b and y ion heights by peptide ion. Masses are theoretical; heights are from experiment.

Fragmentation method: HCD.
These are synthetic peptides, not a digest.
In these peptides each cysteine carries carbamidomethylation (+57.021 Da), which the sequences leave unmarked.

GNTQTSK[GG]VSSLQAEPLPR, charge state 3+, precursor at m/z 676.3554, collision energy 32
'172.072' '0.13' [b2],
'175.119' '0.04' [y1],
'241.658' '0.06' [y4^2+],
'272.172' '0.17' [y2],
'273.119' '0.09' [b3],
'385.256' '0.03' [y3],
'401.178' '0.01' [b4],
'405.727' '0.01' [y7^2+],
'482.309' '1.00' [y4],
'502.226' '0.03' [b5],
'598.835' '0.01' [y11^2+],
'611.351' '0.28' [y5],
'682.388' '0.80' [y6],
'719.904' '0.02' [y12^2+],
'763.420' '0.02' [y13^2+],
'810.447' '0.52' [y7],
'813.944' '0.02' [y14^2+],
'831.396' '0.08' [b7],
'923.531' '0.12' [y8],
'930.464' '0.08' [b8],
'1010.563' '0.14' [y9],
'1097.595' '0.31' [y10],
'1104.528' '0.02' [b10],
'1196.663' '0.14' [y11]

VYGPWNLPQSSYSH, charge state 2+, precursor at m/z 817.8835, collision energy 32
'156.077' '0.16' [y1],
'243.109' '0.11' [y2],
'263.139' '0.06' [b2],
'320.160' '0.05' [b3],
'406.172' '0.06' [y3],
'417.213' '0.01' [b4],
'493.204' '0.05' [y4],
'580.236' '0.12' [y5],
'603.293' '0.03' [b5],
'658.307' '0.07' [y11^2+],
'686.818' '0.04' [y12^2+],
'708.295' '0.03' [y6],
'717.336' '0.03' [b6],
'768.349' '0.01' [y13^2+],
'805.348' '1.00' [y7],
'830.420' '0.04' [b7],
'918.432' '0.15' [y8],
'1032.474' '0.13' [y9],
'1218.554' '0.05' [y10],
'1315.607' '0.03' [y11],
'1372.628' '0.06' [y12]

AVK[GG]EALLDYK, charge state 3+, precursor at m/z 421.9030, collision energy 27
'147.113' '0.28' [y1],
'171.113' '0.24' [b2],
'269.647' '0.11' [y4^2+],
'307.169' '0.04' [b5^2+],
'310.176' '1.00' [y2],
'326.189' '0.13' [y5^2+],
'413.251' '0.10' [b3],
'425.203' '0.60' [y3],
'538.287' '0.95' [y4],
'542.293' '0.15' [b4],
'547.298' '0.24' [y8^2+],
'613.330' '0.31' [b5],
'651.371' '0.41' [y5],
'722.408' '0.25' [y6],
'726.414' '0.13' [b6],
'851.451' '0.13' [y7]

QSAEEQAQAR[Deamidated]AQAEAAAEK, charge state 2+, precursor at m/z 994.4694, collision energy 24
'147.113' '0.08' [y1],
'216.098' '0.06' [b2],
'276.155' '0.22' [y2],
'287.135' '0.06' [b3],
'347.193' '0.41' [y3],
'416.178' '0.14' [b4],
'418.230' '0.32' [y4],
'489.267' '0.36' [y5],
'545.220' '0.22' [b5],
'618.309' '0.26' [y6],
'673.279' '0.22' [b6],
'689.346' '0.39' [y7],
'722.363' '0.07' [y14^2+],
'744.316' '0.28' [b7],
'786.884' '0.09' [y15^2+],
'817.405' '0.39' [y8],
'821.377' '0.02' [b16^2+],
'851.406' '0.05' [y16^2+],
'856.895' '0.02' [b17^2+],
'872.374' '0.26' [b8],
'886.924' '0.12' [y17^2+],
'888.442' '1.00' [y9],
'921.417' '0.05' [b18^2+],
'930.440' '0.05' [y18^2+],
'943.412' '0.26' [b9],
'1045.527' '0.55' [y10],
'1100.497' '0.17' [b10],
'1116.564' '0.67' [y11],
'1171.534' '0.09' [b11],
'1244.623' '0.44' [y12],
'1299.592' '0.11' [b12],
'1315.660' '0.41' [y13],
'1370.630' '0.05' [b13],
'1443.719' '0.16' [y14],
'1499.672' '0.05' [b14],
'1570.709' '0.04' [b15],
'1572.761' '0.10' [y15],
'1641.746' '0.05' [b16],
'1701.804' '0.03' [y16],
'1712.783' '0.02' [b17]

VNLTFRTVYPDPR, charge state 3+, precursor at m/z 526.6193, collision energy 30
'175.119' '0.06' [y1],
'214.119' '0.22' [b2],
'242.629' '0.04' [y4^2+],
'272.172' '1.00' [y2],
'324.161' '0.01' [y5^2+],
'327.203' '0.01' [b3],
'484.251' '0.16' [y4],
'575.804' '0.08' [y9^2+],
'626.328' '0.20' [y10^2+],
'647.315' '0.09' [y5],
'682.870' '0.32' [y11^2+],
'739.891' '0.29' [y12^2+],
'832.468' '0.04' [b7],
'931.536' '0.04' [b8],
'1094.599' '0.13' [b9]

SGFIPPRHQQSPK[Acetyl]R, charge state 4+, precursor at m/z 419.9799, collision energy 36
'145.061' '0.10' [b2],
'175.119' '0.15' [y1],
'221.642' '0.03' [y3^2+],
'292.129' '0.03' [b3],
'345.224' '0.03' [y2],
'392.551' '0.02' [y9^3+],
'424.902' '0.14' [y10^3+],
'442.277' '0.17' [y3],
'461.746' '0.04' [y7^2+],
'529.309' '0.13' [y4],
'539.797' '0.07' [y8^2+],
'588.323' '0.70' [y9^2+],
'636.850' '1.00' [y10^2+],
'657.368' '0.06' [y5],
'693.392' '0.07' [y11^2+],
'785.426' '0.05' [y6],
'922.485' '0.11' [y7]

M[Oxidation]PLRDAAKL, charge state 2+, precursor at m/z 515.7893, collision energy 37
'132.102' '0.25' [y1],
'245.095' '0.09' [b2],
'260.197' '0.54' [y2],
'315.157' '0.12' [b5^2+],
'331.234' '0.08' [y3],
'350.676' '0.20' [b6^2+],
'402.271' '0.11' [y4],
'442.272' '0.09' [y8^2+],
'450.242' '0.08' [b8^2+],
'629.308' '0.33' [b5],
'673.399' '0.21' [y6],
'700.345' '0.42' [b6],
'771.382' '1.00' [b7],
'786.483' '0.20' [y7],
'883.536' '0.37' [y8],
'899.477' '0.09' [b8]

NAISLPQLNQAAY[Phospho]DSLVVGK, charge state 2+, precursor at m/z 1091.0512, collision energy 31
'147.113' '0.03' [y1],
'186.087' '0.41' [b2],
'204.134' '0.31' [y2],
'299.171' '0.56' [b3],
'303.203' '0.39' [y3],
'386.203' '0.43' [b4],
'402.271' '0.19' [y4],
'499.287' '0.05' [b5],
'602.387' '0.15' [y6],
'717.414' '0.06' [y7],
'841.911' '1.00' [y15^2+],
'898.453' '0.16' [y16^2+],
'960.444' '0.15' [y8],
'1031.481' '0.21' [y9],
'1102.518' '0.32' [y10],
'1344.620' '0.28' [y12],
'1457.704' '0.14' [y13],
'1682.815' '0.52' [y15]

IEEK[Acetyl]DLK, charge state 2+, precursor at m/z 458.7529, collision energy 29
'147.113' '0.18' [y1],
'243.134' '0.23' [b2],
'260.197' '0.28' [y2],
'375.224' '0.10' [y3],
'545.329' '0.16' [y4],
'657.309' '0.06' [b5],
'674.372' '0.66' [y5],
'803.415' '1.00' [y6]

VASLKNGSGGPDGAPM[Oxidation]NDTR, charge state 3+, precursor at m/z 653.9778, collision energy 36
'171.113' '0.37' [b2],
'175.119' '0.12' [y1],
'258.145' '0.14' [b3],
'276.167' '0.89' [y2],
'375.166' '0.50' [y6^2+],
'391.194' '0.04' [y3],
'410.685' '0.03' [y7^2+],
'505.237' '0.16' [y4],
'545.235' '0.05' [y10^2+],
'613.367' '0.05' [b6],
'652.272' '0.16' [y5],
'670.388' '0.03' [b7],
'749.325' '1.00' [y6],
'795.352' '0.05' [y16^2+],
'820.362' '0.08' [y7],
'871.463' '0.12' [b10],
'877.383' '0.17' [y8],
'895.410' '0.05' [y18^2+],
'992.410' '0.08' [y9],
'1089.463' '0.04' [y10],
'1461.602' '0.03' [y15]

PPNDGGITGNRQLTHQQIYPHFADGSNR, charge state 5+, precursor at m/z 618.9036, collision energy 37
'175.119' '0.16' [y1],
'195.113' '0.04' [b2],
'289.162' '0.02' [y2],
'309.156' '0.03' [b3],
'376.194' '0.03' [y3],
'424.183' '0.09' [b4],
'433.215' '1.00' [y4],
'452.207' '0.22' [y8^2+],
'500.733' '0.18' [y9^2+],
'520.262' '0.04' [b15^3+],
'538.226' '0.07' [b6],
'540.265' '0.05' [b11^2+],
'548.242' '0.45' [y5],
'557.266' '0.05' [y14^3+],
'562.948' '0.27' [b16^3+],
'582.265' '0.05' [y10^2+],
'590.948' '0.03' [y15^3+],
'604.294' '0.05' [b12^2+],
'605.635' '0.82' [b17^3+],
'619.279' '1.00' [y6],
'628.643' '0.06' [y16^3+],
'643.329' '0.26' [b18^3+],
'651.310' '0.04' [b7],
'660.836' '0.08' [b13^2+],
'697.684' '0.04' [b19^3+],
'711.360' '0.16' [b14^2+],
'752.357' '0.02' [b8],
'766.348' '0.66' [y7],
'779.890' '0.21' [b15^2+],
'780.384' '0.17' [y20^3+],
'809.379' '0.01' [b9],
'814.067' '0.02' [y21^3+],
'843.919' '0.08' [b16^2+],
'885.919' '0.01' [y15^2+],
'903.407' '0.12' [y8],
'907.948' '0.07' [b17^2+],
'964.490' '0.05' [b18^2+],
'1000.460' '0.33' [y9],
'1046.022' '0.02' [b19^2+],
'1163.523' '0.08' [y10],
'1276.607' '0.03' [y11],
'1404.666' '0.02' [y12]